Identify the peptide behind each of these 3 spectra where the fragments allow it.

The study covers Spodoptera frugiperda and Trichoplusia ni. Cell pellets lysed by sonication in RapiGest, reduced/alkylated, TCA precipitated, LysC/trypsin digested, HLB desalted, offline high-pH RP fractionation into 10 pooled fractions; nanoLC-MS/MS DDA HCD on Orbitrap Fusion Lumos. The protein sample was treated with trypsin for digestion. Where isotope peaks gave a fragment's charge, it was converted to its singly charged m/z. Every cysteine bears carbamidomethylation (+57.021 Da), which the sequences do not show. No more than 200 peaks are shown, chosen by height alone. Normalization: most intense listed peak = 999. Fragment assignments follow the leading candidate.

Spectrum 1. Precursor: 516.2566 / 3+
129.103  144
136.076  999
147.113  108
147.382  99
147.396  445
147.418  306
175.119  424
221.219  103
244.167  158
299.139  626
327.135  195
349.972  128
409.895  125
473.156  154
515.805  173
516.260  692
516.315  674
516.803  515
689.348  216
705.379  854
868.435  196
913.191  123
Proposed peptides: no confident match

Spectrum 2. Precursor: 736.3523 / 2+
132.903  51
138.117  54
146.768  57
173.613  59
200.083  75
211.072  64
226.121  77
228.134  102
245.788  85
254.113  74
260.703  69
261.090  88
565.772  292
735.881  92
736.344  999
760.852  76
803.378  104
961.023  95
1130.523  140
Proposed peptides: none found

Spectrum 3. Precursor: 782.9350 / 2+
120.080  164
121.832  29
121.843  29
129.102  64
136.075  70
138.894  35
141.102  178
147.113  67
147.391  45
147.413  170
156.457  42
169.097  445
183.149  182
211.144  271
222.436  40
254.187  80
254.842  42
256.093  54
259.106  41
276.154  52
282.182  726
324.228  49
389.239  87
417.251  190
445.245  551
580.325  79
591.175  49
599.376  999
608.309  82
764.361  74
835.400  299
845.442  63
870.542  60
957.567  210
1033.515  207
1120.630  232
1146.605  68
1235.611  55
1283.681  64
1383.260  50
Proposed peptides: no peptide assigned